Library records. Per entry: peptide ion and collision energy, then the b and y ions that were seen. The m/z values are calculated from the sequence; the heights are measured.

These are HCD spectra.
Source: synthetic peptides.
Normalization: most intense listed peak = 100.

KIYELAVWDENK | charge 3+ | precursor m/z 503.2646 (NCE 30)
147.113	33	y1
261.156	25	y2
267.650	2	b4^2+
346.156	7	y5^2+
390.198	15	y3
395.690	3	y6^2+
405.250	2	b3
505.225	47	y4
534.292	19	b4
647.376	36	b5
691.305	100	y5
718.413	67	b6
790.373	29	y6
861.410	9	y7

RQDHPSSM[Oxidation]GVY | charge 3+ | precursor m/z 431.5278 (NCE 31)
182.081	93	y1
269.130	9	b4^2+
338.171	9	y3
361.172	26	b6^2+
400.194	28	b3
404.688	52	b7^2+
478.206	38	b8^2+
506.717	90	b9^2+
537.253	100	b4
721.338	7	b6

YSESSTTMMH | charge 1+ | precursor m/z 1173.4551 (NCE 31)
156.077	100	y1
251.103	6	b2
287.117	67	y2
380.145	10	b3
418.158	41	y3
467.177	10	b4
519.205	25	y4
620.253	22	y5
707.285	15	y6
794.317	18	y7
887.345	15	b8

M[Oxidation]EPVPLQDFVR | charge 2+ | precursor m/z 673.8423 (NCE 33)
175.119	8	y1
274.187	1	y2
277.085	27	b2
374.138	8	b3
389.216	1	y6^2+
421.256	8	y3
437.743	34	y7^2+
473.206	8	b4
487.277	1	y8^2+
535.803	3	y9^2+
536.283	5	y4
664.341	9	y5
683.343	1	b6
777.425	5	y6
811.402	1	b7
874.478	100	y7
973.547	5	y8
1070.599	57	y9
1199.642	1	y10

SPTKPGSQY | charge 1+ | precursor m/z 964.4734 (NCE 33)
185.092	8	b2
286.140	8	b3
310.140	3	y2
397.172	2	y3
414.235	16	b4
454.193	1	y4
511.287	3	b5
551.246	100	y5
568.309	3	b6
655.341	5	b7
679.341	17	y6
780.389	4	y7
783.400	8	b8
877.441	3	y8

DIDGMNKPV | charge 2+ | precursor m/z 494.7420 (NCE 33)
118.086	1	y1
215.139	100	y2
229.118	58	b2
294.662	1	y5^2+
323.173	2	y6^2+
343.234	29	y3
344.145	9	b3
401.167	7	b4
457.277	12	y4
532.207	1	b5
588.317	4	y5
645.339	16	y6
760.366	26	y7

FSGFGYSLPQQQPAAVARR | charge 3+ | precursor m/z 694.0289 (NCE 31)
175.119	11	y1
235.108	14	b2
292.129	10	b3
370.730	2	y7^2+
439.198	1	b4
498.789	1	y9^2+
611.344	68	y11^2+
667.886	18	y12^2+
711.402	61	y13^2+
740.453	3	y7
792.934	32	y14^2+
821.445	100	y15^2+
859.398	2	b8
894.979	20	y16^2+
923.490	56	y17^2+
967.006	30	y18^2+

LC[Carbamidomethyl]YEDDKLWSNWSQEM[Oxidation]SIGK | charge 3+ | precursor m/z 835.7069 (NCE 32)
147.113	8	y1
204.134	45	y2
274.122	100	b2
317.218	11	y3
404.250	20	y4
437.185	9	b3
448.213	2	y8^2+
541.253	2	y9^2+
551.286	12	y5
566.228	2	b4
791.372	9	y13^2+
808.387	19	y7
855.419	2	y14^2+
895.419	51	y8
912.933	5	y15^2+
924.377	10	b7
970.446	7	y16^2+
1037.461	16	b8
1081.498	16	y9
1116.499	13	y18^2+
1151.493	3	b18^2+
1195.541	9	y10
1196.515	12	y19^2+
1223.540	5	b9
1282.573	14	y11
1424.615	2	b11
1468.653	7	y12

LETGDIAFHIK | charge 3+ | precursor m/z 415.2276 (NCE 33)
147.113	24	y1
199.132	1	y3^2+
243.134	48	b2
260.197	27	y2
272.666	5	y4^2+
308.184	7	y5^2+
344.182	4	b3
364.726	10	y6^2+
397.256	44	y3
401.203	2	b4
422.240	4	y7^2+
450.751	12	y8^2+
501.274	11	y9^2+
516.230	12	b5
544.324	54	y4
615.361	100	y5
629.314	2	b6
728.445	26	y6
843.472	19	y7
900.494	30	y8
1001.541	3	y9

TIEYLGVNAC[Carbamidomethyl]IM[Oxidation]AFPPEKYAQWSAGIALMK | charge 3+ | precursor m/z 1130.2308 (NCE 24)
215.139	60	b2
344.182	79	b3
507.245	81	b4
620.329	43	b5
677.350	13	b6
776.419	25	b7
895.469	19	y16^2+
1078.039	28	y19^2+
1134.581	26	y20^2+
1214.597	23	y21^2+
1250.115	22	y22^2+
1307.137	64	y23^2+
1356.671	35	y24^2+
1381.649	13	b12
1385.182	100	y25^2+
1441.724	19	y26^2+